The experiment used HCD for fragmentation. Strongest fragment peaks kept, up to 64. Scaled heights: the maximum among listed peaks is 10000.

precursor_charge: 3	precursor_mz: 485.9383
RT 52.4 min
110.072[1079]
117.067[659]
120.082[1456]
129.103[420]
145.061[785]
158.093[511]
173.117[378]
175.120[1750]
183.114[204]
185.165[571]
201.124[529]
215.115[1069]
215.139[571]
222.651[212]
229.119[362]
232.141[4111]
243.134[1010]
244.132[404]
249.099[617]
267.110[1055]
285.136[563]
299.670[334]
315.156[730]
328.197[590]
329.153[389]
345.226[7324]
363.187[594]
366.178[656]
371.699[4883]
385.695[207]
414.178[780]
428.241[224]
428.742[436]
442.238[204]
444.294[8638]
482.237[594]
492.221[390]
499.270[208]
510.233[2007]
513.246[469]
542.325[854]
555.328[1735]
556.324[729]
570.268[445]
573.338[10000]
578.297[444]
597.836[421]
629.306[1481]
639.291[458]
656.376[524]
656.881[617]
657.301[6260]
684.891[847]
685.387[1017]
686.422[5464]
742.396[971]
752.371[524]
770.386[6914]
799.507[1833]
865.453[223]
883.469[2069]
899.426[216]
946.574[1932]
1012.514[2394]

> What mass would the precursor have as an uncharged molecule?
1454.793 Da, where the mass equals 3 times (m/z − 1.00728).

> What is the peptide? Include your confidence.
SGVEHFILEVIGR - almost certain

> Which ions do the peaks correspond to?
175.120 [y_1]; 232.141 [y_2]; 345.226 [y_3]; 173.117 [y_3(2+)]; 444.294 [y_4]; 222.651 [y_4(2+)]; 573.338 [y_5]; 686.422 [y_6]; 799.507 [y_7]; 946.574 [y_8]; 542.325 [y_9(2+)]; 656.376 [y_11(2+)]; 684.891 [y_12(2+)]; 145.061 [b_2]; 244.132 [b_3]; 510.233 [b_5]; 657.301 [b_6]; 329.153 [b_6(2+)]; 770.386 [b_7]; 385.695 [b_7(2+)]; 883.469 [b_8]; 442.238 [b_8(2+)]; 1012.514 [b_9]; 158.093 [y_1-17]; 215.115 [y_2-17]; 328.197 [y_3-17]; 555.328 [y_5-18]; 597.836 [y_10-18(2+)]; 492.221 [b_5-18]; 639.291 [b_6-18]; 752.371 [b_7-18]; 865.453 [b_8-18]; 117.067 [a_2]; 482.237 [a_5]; 629.306 [a_6]; 742.396 [a_7]; 201.124 [internal VE-28]; 215.139 [internal LE-28]; 229.119 [internal VE]; 243.134 [internal LE]; 249.099 [internal EH-18]; 267.110 [internal EH]; 285.136 [internal HF]; 366.178 [internal VEH]; 414.178 [internal EHF]; 513.246 [internal VEHF]; 110.072 [imm(H)]; 120.082 [imm(F)]; 656.881 [y_11(2+) iso1]; 685.387 [y_12(2+) iso1]